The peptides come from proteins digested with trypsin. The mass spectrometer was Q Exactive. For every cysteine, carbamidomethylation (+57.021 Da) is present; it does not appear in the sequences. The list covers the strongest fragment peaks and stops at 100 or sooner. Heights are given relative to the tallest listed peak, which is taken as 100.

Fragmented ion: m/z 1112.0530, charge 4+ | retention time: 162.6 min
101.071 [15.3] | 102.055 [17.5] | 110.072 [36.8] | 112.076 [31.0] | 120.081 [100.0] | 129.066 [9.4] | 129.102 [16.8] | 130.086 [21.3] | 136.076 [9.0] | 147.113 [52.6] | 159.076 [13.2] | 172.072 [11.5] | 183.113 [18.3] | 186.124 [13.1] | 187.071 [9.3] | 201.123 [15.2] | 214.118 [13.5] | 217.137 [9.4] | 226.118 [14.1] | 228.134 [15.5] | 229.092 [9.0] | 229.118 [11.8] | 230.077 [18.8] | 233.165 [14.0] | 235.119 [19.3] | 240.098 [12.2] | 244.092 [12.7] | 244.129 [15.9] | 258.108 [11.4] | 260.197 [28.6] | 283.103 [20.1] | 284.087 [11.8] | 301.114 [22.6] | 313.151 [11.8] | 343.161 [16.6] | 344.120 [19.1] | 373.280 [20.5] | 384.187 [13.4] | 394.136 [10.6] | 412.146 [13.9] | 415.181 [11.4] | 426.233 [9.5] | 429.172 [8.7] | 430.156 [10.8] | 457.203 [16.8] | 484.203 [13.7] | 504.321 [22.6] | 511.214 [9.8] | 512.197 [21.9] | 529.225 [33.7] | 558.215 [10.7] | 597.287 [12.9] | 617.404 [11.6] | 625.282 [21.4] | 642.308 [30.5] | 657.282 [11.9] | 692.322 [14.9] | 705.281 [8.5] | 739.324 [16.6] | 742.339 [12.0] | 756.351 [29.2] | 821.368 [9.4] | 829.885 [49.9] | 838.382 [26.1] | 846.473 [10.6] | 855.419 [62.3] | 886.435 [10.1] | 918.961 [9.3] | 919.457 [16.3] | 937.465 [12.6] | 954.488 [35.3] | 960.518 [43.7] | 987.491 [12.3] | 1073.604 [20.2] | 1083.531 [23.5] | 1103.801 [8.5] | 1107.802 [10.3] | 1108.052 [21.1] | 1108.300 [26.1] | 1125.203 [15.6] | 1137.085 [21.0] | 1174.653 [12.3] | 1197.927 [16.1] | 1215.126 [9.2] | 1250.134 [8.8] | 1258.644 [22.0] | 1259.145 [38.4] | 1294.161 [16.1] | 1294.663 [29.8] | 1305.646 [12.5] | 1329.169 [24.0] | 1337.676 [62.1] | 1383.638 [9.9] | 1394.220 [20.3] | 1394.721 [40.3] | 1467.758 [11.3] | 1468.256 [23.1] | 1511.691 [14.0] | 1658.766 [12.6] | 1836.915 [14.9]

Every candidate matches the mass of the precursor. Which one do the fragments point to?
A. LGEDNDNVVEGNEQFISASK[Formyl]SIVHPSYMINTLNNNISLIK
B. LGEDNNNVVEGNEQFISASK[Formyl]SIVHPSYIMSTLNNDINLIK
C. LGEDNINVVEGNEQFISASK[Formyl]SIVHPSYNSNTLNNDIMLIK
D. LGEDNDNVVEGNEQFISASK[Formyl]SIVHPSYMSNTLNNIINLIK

Select C (LGEDNINVVEGNEQFISASK[Formyl]SIVHPSYNSNTLNNDIMLIK). Matched b and y ions by option: 6 for A, 6 for B, 29 for C and 5 for D.

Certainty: highly likely
Explained peaks:
m/z 120.08: F immonium
m/z 855.42: b_8
m/z 1337.68: y_24++
m/z 147.11: y_1
m/z 960.52: y_8
m/z 1394.72: y_25++ isotope
m/z 1259.15: y_22++ isotope
m/z 110.07: H immonium
m/z 954.49: b_9
m/z 529.23: b_5
m/z 642.31: b_6
m/z 1294.66: y_23++ isotope
m/z 756.35: b_7
m/z 260.20: y_2
m/z 1108.30: parent-NH3++++ 2nd isotope
m/z 1329.17: y_24-NH3++
m/z 1083.53: b_10
m/z 1468.26: y_26++ isotope
m/z 301.11: internal-EGN
m/z 504.32: y_4
m/z 1258.64: y_22++
m/z 512.20: b_5-NH3
m/z 625.28: b_6-NH3
m/z 130.09: y_1-NH3
m/z 1108.05: parent-NH3++++ isotope
m/z 1137.09: y_20++
m/z 373.28: y_3
m/z 1394.22: y_25++
m/z 1073.60: y_9
m/z 283.10: internal-EGN-H2O
m/z 235.12: internal-HP
m/z 344.12: internal-NND
m/z 230.08: internal-DN
m/z 183.11: internal-IS-H2O
m/z 102.06: E immonium
m/z 457.20: internal-DNIN
m/z 129.10: y_1-H2O
m/z 343.16: internal-DNI
m/z 739.32: b_7-NH3
m/z 919.46: y_16++ isotope
m/z 1294.16: y_23++
m/z 244.13: internal-SK[Formyl]
m/z 228.13: internal-NI
m/z 101.07: Q immonium
m/z 201.12: internal-IS
m/z 1836.92: y_16
m/z 226.12: internal-SK[Formyl]-H2O
m/z 1511.69: b_14
m/z 214.12: internal-NV
m/z 159.08: internal-SA
m/z 186.12: internal-NV-CO
m/z 244.09: internal-NE
m/z 1658.77: b_15
m/z 937.47: b_9-NH3
m/z 987.49: y_17++
m/z 1174.65: y_10
m/z 240.10: internal-EQ-H2O
m/z 229.12: internal-VE
m/z 617.40: y_5
m/z 172.07: internal-GN
m/z 415.18: b_4
m/z 258.11: internal-EQ
m/z 1467.76: y_26++
m/z 430.16: internal-EGNE
m/z 846.47: y_7
m/z 1107.80: parent-NH3++++
m/z 1383.64: b_13
m/z 511.21: b_5-H2O
m/z 918.96: y_16++
m/z 187.07: internal-GE
m/z 1215.13: y_21++
m/z 136.08: Y immonium
m/z 229.09: internal-NN
m/z 1250.13: y_22-NH3++
m/z 429.17: internal-GNEQ